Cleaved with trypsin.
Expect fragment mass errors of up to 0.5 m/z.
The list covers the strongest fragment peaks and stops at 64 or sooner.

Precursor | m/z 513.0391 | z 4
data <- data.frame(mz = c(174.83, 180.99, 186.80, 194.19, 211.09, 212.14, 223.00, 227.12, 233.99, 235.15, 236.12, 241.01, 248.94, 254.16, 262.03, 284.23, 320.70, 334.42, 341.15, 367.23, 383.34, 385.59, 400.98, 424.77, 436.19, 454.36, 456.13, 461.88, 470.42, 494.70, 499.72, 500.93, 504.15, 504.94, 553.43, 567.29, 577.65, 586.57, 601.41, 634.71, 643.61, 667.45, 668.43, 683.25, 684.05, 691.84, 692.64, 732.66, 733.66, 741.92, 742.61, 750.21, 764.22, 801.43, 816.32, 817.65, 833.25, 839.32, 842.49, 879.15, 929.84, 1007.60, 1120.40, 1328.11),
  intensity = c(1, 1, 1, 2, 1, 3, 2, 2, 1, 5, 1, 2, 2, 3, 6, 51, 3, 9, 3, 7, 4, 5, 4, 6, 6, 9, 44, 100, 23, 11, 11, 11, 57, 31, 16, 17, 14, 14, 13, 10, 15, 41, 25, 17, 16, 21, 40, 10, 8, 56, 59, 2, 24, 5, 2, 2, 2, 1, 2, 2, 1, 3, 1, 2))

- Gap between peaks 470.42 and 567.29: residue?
  The gap is 96.87, which matches proline (P), residue mass 97.05.

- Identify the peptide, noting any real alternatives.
  RPISVNPNEIKPHPPTPR [firm]

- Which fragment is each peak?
  470.42: y4 | 567.29: y5 | 284.23: y5^2+ | 801.43: y7 | 586.57: y10^2+ | 643.61: y11^2+ | 691.84: y12^2+ | 461.88: y12^3+ | 499.72: y13^3+ | 367.23: b3 | 454.36: b4 | 553.43: b5 | 667.45: b6 | 334.42: b6^2+ | 1007.60: b9 | 504.15: b9^2+ | 741.92: b13^2+ | 577.65: y10-H2O^2+ | 436.19: b4-H2O | 634.71: y11-H2O^2+ or y11-NH3^2+ | 683.25: y12-H2O^2+ or y12-NH3^2+

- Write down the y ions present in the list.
  y4, y5, y7, y10, y11, y12 and y13.